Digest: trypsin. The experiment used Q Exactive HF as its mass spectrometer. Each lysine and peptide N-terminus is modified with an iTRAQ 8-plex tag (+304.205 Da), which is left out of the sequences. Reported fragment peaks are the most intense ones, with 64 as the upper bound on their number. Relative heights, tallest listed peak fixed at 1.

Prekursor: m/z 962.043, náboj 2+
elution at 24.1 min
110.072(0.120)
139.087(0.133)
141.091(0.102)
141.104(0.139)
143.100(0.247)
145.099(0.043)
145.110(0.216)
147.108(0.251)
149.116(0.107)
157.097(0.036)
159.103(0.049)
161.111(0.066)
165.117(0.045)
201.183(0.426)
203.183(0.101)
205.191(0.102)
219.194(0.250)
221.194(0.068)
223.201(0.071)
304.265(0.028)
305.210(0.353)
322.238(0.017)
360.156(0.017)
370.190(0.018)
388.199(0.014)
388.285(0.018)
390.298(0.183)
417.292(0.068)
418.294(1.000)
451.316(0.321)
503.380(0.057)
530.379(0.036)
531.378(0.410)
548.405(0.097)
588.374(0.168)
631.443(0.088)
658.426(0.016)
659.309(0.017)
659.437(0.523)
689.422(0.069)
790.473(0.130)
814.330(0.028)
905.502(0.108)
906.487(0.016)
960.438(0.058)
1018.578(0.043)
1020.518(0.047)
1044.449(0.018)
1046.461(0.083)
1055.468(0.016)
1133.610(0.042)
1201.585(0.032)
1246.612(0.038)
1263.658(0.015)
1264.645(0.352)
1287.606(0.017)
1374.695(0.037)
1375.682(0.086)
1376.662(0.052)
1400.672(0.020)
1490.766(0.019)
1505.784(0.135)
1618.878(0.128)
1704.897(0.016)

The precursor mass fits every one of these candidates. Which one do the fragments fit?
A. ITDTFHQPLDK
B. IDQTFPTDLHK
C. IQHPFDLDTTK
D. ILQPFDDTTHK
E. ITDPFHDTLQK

ILQPFDDTTHK, option D. Matched b and y ions stand at 3 for A, 4 for B, 3 for C, 13 for D and 3 for E.

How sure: 0.99
Assigned peaks: 110.072 imm H, 305.210 whole tag, 360.156 int. PFD, 390.298 a1, 418.294 b1, 451.316 y1, 503.380 a2, 531.378 b2, 588.374 y2, 631.443 a3, 659.437 b3, 689.422 y3, 790.473 y4, 905.502 y5, 1018.578 b6, 1020.518 y6, 1133.610 b7, 1264.645 y8, 1374.695 y9-H2O, 1375.682 y9-NH3, 1505.784 y10